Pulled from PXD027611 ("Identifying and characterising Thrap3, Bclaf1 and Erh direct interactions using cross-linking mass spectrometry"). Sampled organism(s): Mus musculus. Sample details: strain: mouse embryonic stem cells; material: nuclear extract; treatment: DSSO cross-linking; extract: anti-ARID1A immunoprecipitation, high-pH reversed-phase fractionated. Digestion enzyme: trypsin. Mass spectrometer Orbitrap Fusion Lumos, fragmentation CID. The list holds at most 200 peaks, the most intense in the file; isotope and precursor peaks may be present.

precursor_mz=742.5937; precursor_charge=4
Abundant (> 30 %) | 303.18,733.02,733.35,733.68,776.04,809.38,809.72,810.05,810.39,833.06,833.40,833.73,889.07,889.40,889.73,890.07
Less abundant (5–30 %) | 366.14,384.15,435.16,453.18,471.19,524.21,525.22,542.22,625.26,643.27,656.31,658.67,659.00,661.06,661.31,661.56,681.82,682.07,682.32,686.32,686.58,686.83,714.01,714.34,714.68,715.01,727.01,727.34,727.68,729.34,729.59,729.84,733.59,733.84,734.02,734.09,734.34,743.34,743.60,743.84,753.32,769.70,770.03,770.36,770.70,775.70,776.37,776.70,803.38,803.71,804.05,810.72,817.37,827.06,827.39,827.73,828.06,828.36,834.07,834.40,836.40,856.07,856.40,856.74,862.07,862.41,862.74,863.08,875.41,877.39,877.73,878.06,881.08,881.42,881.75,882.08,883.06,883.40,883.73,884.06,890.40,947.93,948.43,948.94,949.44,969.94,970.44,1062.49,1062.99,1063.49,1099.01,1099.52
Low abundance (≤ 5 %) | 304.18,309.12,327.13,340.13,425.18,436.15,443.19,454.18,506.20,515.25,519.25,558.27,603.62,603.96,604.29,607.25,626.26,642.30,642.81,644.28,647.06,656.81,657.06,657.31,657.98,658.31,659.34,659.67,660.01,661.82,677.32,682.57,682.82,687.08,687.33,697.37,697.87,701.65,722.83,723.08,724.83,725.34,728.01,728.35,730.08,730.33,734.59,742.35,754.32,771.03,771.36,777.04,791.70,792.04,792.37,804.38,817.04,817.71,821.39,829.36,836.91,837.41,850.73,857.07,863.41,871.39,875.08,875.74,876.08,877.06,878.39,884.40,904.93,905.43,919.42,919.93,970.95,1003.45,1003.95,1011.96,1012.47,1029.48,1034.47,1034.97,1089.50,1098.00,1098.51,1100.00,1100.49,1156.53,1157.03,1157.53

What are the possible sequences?
[-17.0265]-QNTGSATQGPAYHGVNRTDEMLHTDQR
Chance of being right: 99%

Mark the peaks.
y21+++ 13C 809.72; b25+++ 13C 889.40; y21+++ 809.38; b25+++ 13C2 889.73; y19+++ 733.02; y22+++ 13C 833.40; b25+++ 889.07; y21+++ 13C2 810.05; y19+++ 13C 733.35; y22+++ 833.06; y22+++ 13C2 833.73; y19+++ 13C2 733.68; b25+++ 13C3 890.07; y2 303.18; y21+++ 13C3 810.39; y20+++ 13C 776.04; y22+++ 13C3 834.07; y23+++ 13C 862.41; y23+++ 862.07; y20+++ 775.70; y20+++ 13C2 776.37; y23+++ 13C2 862.74; y24+++ 13C 881.42; y18+++ 13C 714.34; b6-H2O 524.21; y19+++ 13C3 734.02; b5-H2O 453.18; y24+++ 13C2 881.75; y18+++ 714.01; y24+++ 881.08; y25++++ 13C 686.58; y23+++ 13C3 863.08; b4 384.15; b7 643.27; y18+++ 13C2 714.68; b7-H2O 625.26; y20+++ 13C3 776.70; b5 471.19; y25++++ 686.32; y25++++ 13C2 686.83; b4-H2O 366.14; y24+++ 13C3 882.08; y18+++ 13C3 715.01; b19++ 13C 970.44; b9 828.36; b8-H2O 753.32; b19++ 969.94; y14++ 836.40; b23+++ 13C 817.37; b6 542.22; y24++++ 13C 661.31; y5 656.31; y24++++ 13C2 661.56; y24++++ 661.06; b6-H2O 13C 525.22; y14++ 13C 836.91; y2 13C 304.18; y15+++ 603.62; y25++++ 13C3 687.08; b3 327.13; y8++ 515.25; y24++++ 13C3 661.82; b20++ 1034.47; b19++ 13C2 970.95; y4 519.25; b22++ 13C2 1157.53; y15+++ 13C 603.96; y15++ 904.93; b20++ 13C 1034.97; b3-H2O 309.12; y16+++ 13C 658.31; b7-H2O 13C 626.26; b7 13C 644.28; y16+++ 657.98; b22++ 1156.53; b5-H2O 13C 454.18; b22++ 13C 1157.03; y15++ 13C 905.43; b23+++ 13C2 817.71; b9 13C 829.36; b24+++ 850.73; b23+++ 817.04; y15+++ 13C2 604.29; b8-H2O 13C 754.32; y8 1029.48; y14++ 13C2 837.41; y5 13C 657.31; a5 443.19